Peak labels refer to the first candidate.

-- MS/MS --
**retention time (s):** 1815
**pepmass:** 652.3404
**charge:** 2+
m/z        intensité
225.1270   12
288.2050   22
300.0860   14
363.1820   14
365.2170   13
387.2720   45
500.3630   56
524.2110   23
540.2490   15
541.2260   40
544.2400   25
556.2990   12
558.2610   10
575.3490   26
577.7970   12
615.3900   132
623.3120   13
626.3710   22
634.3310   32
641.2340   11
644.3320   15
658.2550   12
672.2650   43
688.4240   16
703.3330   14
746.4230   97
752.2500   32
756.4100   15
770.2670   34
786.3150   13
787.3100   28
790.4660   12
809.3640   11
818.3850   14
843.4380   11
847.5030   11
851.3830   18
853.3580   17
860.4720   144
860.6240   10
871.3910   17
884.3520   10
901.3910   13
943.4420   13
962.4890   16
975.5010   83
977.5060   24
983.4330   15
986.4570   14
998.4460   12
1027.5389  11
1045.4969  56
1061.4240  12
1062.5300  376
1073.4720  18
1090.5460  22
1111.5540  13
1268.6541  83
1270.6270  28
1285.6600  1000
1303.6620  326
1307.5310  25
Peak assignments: [(225.1270, "b2-NH3+"), (288.2050, "y2+"), (387.2720, "y3+"), (500.3630, "y4+"), (540.2490, "b5-H2O+"), (541.2260, "b5-NH3+"), (558.2610, "b5+"), (615.3900, "y5+"), (672.2650, "b6-NH3+"), (746.4230, "y6+"), (786.3150, "b7-H2O+"), (787.3100, "b7-NH3+"), (843.4380, "y7-NH3+"), (860.4720, "y7+"), (975.5010, "y8+"), (998.4460, "b9-H2O+"), (1045.4969, "y9-NH3+"), (1062.5300, "y9+"), (1111.5540, "b10-H2O+")]
First choice: QLSDNMDLVLR [confident]
Modified residues: none
Formula: C54H94N16O19S
Calculated mass: 1302.6602 Da
Precursor mass error: +4.6 ppm
Cleavages seen: 8 of 10

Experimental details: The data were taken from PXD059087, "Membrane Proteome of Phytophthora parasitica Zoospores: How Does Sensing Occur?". Species sampled: Phytophthora nicotianae. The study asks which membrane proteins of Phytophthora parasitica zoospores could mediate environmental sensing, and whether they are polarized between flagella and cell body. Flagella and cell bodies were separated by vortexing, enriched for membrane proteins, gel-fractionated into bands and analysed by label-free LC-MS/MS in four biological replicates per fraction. Conditions of this sample: material: zoospore flagella membrane fraction; time: zoospore stage; medium: V8 liquid medium, then 2% water agar for 7 days, zoospores released in water; extract: membrane-enriched (Mem-PER), SDS-PAGE gel band in-gel tryptic digest. The enzyme used for digestion was trypsin. Instrument = timsTOF Pro.